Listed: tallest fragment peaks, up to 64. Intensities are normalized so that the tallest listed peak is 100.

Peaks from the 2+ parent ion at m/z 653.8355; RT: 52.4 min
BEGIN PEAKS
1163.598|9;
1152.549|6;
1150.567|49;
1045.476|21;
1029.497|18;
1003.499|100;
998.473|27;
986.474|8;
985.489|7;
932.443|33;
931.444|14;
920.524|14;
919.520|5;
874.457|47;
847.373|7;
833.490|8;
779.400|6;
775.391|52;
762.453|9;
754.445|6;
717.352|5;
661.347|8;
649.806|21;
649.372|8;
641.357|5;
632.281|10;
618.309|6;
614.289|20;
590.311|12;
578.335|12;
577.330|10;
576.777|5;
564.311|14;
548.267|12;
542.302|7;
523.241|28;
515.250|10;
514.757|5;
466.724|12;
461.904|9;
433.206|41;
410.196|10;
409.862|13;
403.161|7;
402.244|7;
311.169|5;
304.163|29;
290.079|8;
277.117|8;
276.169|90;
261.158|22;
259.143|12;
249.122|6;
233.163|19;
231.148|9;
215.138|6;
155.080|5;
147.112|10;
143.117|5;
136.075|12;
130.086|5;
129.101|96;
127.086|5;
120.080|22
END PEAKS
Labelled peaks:
  120.080 F immonium
  129.101 a1
  130.086 y1-NH3
  147.112 y1
  249.122 internal-FE-CO
  276.169 a2
  277.117 internal-FE
  304.163 b2
  433.206 b3
  590.311 y5
  661.347 y6
  717.352 b6
  775.391 y7
  874.457 y8
  985.489 y9-H2O
  986.474 y9-NH3
  1003.499 y9
  1150.567 y10
Putative peptide: (cam)-VFEVNASNLEK
Assignment confidence: 75%
Next best: something unlisted (25%)

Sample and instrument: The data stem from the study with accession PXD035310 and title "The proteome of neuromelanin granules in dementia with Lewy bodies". The biological material was derived from Homo sapiens. Proteins were digested with trypsin. These are HCD spectra acquired on Orbitrap Fusion Lumos.